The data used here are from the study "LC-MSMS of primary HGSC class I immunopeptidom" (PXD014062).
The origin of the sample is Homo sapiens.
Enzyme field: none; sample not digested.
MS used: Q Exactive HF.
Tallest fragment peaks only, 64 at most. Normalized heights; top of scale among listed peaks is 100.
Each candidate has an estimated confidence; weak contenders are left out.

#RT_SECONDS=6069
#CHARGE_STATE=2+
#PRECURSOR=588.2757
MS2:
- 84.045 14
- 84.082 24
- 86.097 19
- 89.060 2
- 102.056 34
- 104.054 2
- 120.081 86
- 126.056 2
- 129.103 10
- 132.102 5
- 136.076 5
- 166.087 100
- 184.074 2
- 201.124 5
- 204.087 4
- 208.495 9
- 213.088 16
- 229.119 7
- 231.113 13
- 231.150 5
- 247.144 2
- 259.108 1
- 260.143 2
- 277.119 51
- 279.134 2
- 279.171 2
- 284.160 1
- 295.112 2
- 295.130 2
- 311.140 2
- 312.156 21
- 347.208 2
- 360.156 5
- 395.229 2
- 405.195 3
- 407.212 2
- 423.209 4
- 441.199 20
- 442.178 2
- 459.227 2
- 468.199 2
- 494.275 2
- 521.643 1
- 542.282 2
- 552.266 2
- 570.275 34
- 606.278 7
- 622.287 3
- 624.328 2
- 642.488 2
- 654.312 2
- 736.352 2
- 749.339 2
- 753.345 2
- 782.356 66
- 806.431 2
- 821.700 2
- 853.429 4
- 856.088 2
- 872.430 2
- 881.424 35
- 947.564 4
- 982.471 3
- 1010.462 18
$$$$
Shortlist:
#1 KMYFPDVEF (confidence 99%)
Modified residues: none | Theoretical neutral mass: 1174.5369 Da | Cleavages seen: 6 of 8 | Source protein: Neuroblast differentiation-associated protein AHNAK (AHNAK, Q09666) | Measured neutral mass: 1174.537 Da | Order taken from the database: K1-M2, P5-D6
Interpreted peaks: 166.087 -> y1+, 120.081 -> immonium F, 782.356 -> b6+, 277.119 -> y2-H2O+, 881.424 -> b7+, 570.275 -> b4+, 102.056 -> immonium E, 84.082 -> immonium K-NH3, 312.156 -> internal PDV, 441.199 -> internal PDVE, 1010.462 -> b8+, 213.088 -> internal PD, 84.045 -> immonium E-H2O, 229.119 -> internal VE, 606.278 -> y5+, 136.076 -> immonium Y, 360.156 -> internal FPD, 201.124 -> internal VE-CO, 853.429 -> a7+, 423.209 -> b3+, 405.195 -> b3-H2O+, 982.471 -> a8+, 542.282 -> a4+, 753.345 -> y6+, 295.112 -> internal MY, 295.130 -> y2+, 260.143 -> b2+, 459.227 -> internal FPDV, 311.140 -> internal YF, 552.266 -> b4-H2O+, 442.178 -> internal MYF, 104.054 -> immonium M